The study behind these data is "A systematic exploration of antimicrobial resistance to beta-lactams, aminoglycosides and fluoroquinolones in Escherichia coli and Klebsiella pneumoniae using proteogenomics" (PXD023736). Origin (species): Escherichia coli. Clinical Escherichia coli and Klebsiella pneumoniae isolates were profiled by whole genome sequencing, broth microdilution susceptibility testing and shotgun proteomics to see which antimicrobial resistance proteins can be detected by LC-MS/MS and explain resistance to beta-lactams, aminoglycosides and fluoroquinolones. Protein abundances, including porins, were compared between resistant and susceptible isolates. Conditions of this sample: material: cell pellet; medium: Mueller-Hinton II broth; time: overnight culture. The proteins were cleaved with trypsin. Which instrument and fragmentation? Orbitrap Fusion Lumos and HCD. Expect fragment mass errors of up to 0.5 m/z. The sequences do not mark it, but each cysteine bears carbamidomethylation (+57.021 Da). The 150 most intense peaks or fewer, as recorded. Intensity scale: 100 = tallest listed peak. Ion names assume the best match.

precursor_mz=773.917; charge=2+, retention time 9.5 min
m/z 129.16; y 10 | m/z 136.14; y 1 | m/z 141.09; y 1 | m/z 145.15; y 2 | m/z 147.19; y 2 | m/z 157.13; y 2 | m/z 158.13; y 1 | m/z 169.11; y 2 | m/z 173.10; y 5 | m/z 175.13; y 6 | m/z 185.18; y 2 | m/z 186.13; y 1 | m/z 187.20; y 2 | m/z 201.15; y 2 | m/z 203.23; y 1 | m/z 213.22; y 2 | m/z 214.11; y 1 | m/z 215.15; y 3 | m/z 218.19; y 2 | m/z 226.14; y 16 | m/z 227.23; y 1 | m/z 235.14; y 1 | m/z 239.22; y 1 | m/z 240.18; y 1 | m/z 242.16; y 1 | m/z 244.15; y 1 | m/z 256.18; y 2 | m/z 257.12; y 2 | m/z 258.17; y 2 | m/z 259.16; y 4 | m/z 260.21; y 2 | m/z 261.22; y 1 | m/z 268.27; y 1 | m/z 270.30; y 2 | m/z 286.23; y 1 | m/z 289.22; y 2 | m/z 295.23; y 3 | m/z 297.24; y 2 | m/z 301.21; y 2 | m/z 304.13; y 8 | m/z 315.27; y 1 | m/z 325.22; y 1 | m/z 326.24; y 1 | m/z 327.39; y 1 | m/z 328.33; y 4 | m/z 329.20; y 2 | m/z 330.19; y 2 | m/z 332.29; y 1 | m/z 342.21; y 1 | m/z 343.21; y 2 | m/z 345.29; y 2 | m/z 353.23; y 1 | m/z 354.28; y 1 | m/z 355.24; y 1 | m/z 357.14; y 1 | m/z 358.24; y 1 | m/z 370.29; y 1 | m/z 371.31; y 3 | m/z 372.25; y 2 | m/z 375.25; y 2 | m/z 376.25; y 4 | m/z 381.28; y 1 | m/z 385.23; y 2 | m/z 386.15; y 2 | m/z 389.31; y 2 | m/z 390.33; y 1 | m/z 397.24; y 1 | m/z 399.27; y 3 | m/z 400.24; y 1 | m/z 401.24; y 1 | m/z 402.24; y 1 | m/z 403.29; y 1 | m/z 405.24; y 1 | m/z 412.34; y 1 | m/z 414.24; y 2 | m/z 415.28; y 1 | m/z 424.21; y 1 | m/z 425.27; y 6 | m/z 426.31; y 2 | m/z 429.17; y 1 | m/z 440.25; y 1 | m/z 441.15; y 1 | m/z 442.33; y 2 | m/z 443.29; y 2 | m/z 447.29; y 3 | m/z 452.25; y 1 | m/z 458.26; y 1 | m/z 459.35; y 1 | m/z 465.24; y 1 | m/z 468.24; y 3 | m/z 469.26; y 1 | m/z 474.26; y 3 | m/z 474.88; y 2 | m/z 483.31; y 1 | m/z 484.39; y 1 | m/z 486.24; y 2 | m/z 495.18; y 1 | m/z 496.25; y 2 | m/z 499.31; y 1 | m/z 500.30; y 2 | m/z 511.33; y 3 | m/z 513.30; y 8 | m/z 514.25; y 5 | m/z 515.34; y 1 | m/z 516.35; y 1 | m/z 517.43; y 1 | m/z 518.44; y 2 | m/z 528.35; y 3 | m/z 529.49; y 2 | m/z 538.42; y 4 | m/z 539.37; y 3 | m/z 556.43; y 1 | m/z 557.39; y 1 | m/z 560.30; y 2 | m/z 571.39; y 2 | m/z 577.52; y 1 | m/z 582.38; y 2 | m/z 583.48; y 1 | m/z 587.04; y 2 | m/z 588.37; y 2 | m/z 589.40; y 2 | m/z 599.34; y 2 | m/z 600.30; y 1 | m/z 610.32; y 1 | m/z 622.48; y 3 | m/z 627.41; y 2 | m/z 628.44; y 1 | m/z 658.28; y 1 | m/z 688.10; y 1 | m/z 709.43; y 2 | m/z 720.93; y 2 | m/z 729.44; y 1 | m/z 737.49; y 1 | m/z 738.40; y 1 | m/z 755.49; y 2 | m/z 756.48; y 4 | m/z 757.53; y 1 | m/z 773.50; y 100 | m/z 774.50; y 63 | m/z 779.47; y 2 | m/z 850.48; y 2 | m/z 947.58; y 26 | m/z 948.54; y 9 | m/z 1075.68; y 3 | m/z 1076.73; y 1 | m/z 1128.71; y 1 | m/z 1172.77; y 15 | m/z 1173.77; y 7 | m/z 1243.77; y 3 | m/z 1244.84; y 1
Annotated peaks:
| m/z | ion |
|---|---|
| 145.15 | a2 |
| 157.13 | y1-H2O |
| 173.10 | b2 |
| 175.13 | y1 |
| 259.16 | y2-NH3 |
| 286.23 | b3-H2O |
| 304.13 | b3 |
| 458.26 | y4-H2O |
| 474.26 | y9²⁺ |
| 538.42 | y10²⁺ |
| 560.30 | y5-NH3 |
| 582.38 | b6-H2O |
| 622.48 | y12²⁺ |
| 779.47 | y7 |
| 850.48 | y8 |
| 947.58 | y9 |
| 948.54 | y9 13C |
| 1075.68 | y10 |
| 1076.73 | y10 13C |
| 1172.77 | y11 |
| 1173.77 | y11 13C |
| 1243.77 | y12 |
| 1244.84 | y12 13C |
Best hit: TAMAPKPATTTTVTR
Estimated confidence: 99%
Chemical formula: C65H115N19O22S; Theoretical neutral mass: 1545.8185 Da; Matched intensity: 21%; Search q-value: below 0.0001; Protein: UPF0441 protein YgiB (ygiB, Q8XBP4); Order not fixed by the main ion series: T1-A2, T9-T14